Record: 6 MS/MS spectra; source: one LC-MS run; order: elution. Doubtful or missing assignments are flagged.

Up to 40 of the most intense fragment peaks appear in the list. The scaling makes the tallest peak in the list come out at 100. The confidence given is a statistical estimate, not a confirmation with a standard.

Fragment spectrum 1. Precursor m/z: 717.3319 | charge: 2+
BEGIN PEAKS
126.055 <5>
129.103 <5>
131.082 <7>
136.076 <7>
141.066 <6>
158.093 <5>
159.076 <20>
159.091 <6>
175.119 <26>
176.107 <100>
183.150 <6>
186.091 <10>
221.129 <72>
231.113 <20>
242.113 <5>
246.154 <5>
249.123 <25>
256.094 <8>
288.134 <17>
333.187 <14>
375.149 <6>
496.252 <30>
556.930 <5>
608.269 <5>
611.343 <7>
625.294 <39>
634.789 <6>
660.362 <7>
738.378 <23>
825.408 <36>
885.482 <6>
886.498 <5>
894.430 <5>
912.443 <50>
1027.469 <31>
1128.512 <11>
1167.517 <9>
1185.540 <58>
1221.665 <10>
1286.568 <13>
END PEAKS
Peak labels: a2 at 221.129, y11 at 1185.540, y8 at 912.443, y5 at 625.294, y7 at 825.408, y9 at 1027.469, y4 at 496.252, y1 at 175.119, b2 at 249.123, y6 at 738.378, b2-H2O at 231.113, internal TG at 159.076, b3-H2O at 288.134, y3 at 333.187, y10 at 1128.512, y11-H2O at 1167.517, internal TG-CO at 131.082, imm. Y at 136.076, internal TG-H2O at 141.066, internal TGTD at 375.149, y12-H2O 2+ at 634.789, y2 at 246.154, y1-NH3 at 158.093, y5-NH3 at 608.269, y8-H2O at 894.430
Match: FTGTDSSIEYSAR
Estimated confidence: 99%
Mods: none; Measured neutral mass: 1432.649 Da; Residues the ladder does not order: F1-T2

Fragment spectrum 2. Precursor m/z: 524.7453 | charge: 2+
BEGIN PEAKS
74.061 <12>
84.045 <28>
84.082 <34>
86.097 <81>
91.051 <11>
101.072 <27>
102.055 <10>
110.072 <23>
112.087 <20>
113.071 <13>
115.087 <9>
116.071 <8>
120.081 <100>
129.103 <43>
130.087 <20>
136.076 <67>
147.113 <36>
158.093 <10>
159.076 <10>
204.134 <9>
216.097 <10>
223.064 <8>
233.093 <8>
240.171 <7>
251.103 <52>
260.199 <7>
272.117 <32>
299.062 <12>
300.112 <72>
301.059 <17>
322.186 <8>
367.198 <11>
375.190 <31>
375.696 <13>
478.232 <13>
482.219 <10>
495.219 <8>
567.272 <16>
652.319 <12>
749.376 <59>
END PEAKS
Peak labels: imm. F at 120.081, imm. L/I at 86.097, b2 at 300.112, y6 at 749.376, a2 at 272.117, y6 2+ at 375.190, imm. R-NH3 at 112.087, b5 at 567.272, y5 at 652.319, y1-NH3 at 158.093, y3 at 482.219, y2 at 322.186
Match: C[Pyro-carbamidomethyl]RPGIC[Carbamidomethyl]FR
Estimated confidence: 45%
Measured neutral mass: 1047.476 Da

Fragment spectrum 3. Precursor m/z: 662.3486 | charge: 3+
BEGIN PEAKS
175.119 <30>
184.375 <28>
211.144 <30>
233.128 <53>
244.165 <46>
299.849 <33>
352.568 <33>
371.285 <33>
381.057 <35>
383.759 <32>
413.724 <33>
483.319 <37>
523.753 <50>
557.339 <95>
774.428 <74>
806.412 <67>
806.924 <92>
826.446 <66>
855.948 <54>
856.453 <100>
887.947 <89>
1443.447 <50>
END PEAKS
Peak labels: y17-CH4SO 2+ iso1 at 856.453, y5 at 557.339, y17 2+ at 887.947, y16 2+ at 806.412, y8 at 826.446, y17-CH4SO 2+ at 855.948, b10 2+ at 523.753, y8 2+ at 413.724, b2 at 211.144, y1 at 175.119
Match: IPYGGSRPM[Oxidation]AIPGN[Deamidated]ATIPR
Estimated confidence: 85%
Mods: oxidation on M9 and deamidation on N14; Measured neutral mass: 1984.024 Da; Residues the ladder does not order: I1-P2, G4-A10, P12-N14, A15-P18

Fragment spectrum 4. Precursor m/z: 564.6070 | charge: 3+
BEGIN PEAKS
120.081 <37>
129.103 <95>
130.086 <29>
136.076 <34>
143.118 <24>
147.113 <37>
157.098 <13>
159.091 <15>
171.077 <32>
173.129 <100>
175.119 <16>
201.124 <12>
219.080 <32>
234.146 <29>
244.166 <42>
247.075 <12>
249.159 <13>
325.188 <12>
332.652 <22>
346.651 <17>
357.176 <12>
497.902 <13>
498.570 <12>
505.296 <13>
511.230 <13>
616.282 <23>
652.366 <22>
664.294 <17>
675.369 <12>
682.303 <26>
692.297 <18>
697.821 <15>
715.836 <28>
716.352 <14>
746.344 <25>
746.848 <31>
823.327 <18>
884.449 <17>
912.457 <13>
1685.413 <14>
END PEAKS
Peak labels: a2 at 173.129, y1-H2O at 129.103, y1 at 147.113, y14 2+ iso1 at 746.848, y2 at 234.146, y1-NH3 at 130.086, y14 2+ at 746.344, b7 at 823.327, b6 at 692.297, y13 2+ at 697.821, y14 3+ at 497.902, b2 at 201.124, internal IPN at 325.188, y7 at 675.369
Match: SIPNLEMPPASSPVSK with a calcium ion in place of two protons (+37.947 Da); the site is not settled
Estimated confidence: 40%
Measured neutral mass: 1690.799 Da

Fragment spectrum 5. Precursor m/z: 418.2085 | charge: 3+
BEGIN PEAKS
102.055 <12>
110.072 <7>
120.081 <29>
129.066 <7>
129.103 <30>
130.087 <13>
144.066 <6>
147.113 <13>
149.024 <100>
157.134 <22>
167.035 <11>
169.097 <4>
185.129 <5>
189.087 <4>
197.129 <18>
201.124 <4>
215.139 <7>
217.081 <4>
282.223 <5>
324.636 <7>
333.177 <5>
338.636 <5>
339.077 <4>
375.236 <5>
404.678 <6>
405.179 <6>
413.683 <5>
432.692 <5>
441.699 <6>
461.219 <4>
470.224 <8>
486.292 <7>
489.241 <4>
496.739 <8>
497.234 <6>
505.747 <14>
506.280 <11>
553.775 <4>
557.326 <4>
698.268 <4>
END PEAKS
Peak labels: y1-H2O at 129.103, y9 2+ at 505.747, y1-NH3 at 130.087, y1 at 147.113, a1 at 102.055, y8 2+ at 470.224, y9-H2O 2+ at 496.739, a2 at 215.139, y7-NH3 2+ at 405.179, y9-NH3 2+ at 497.234, y7-H2O 2+ at 404.678, y7 2+ at 413.683, y3 at 333.177, y10-NH3 2+ at 553.775, y8-H2O 2+ at 461.219
Match: ELAIDNIIGEK, carrying a calcium ion in place of two protons (+37.947 Da) at an undetermined site
Estimated confidence: 90%
Measured neutral mass: 1251.604 Da

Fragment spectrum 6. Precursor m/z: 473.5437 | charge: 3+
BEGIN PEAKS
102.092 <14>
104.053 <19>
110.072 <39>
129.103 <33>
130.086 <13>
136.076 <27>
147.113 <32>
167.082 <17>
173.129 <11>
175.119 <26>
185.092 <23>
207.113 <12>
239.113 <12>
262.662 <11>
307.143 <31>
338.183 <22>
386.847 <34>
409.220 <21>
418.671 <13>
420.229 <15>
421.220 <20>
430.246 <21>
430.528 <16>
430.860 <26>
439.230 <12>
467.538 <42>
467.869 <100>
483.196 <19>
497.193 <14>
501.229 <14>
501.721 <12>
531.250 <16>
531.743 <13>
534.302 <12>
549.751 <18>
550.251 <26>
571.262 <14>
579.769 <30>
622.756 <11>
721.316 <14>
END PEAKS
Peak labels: p-NH3 3+ at 467.869, p-H2O 3+ at 467.538, y9 3+ at 386.847, y9 2+ at 579.769, imm. Y at 136.076, y1 at 175.119, y2 at 338.183, y3 at 409.220, imm. M at 104.053, y10 3+ at 430.528, y9-NH3 2+ at 571.262
Match: EMPMIIQEAYR with a calcium ion in place of two protons (+37.947 Da) (unlocalised)
Estimated confidence: 90%
Measured neutral mass: 1417.609 Da

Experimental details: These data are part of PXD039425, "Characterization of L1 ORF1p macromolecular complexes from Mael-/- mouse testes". Organism of origin: Mus musculus. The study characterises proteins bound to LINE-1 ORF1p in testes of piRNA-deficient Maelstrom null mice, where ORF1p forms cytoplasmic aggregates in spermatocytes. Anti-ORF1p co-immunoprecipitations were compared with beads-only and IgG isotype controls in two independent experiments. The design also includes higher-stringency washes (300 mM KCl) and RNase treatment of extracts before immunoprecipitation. Experimental condition: strain: C57BL/6; material: testis extract; genotype: Mael knockout; time: 3 months of age; treatment: anti-ORF1p immunoprecipitation; rnase treatment: none. Enzymatic digestion was performed using trypsin. Setup: Q Exactive, HCD.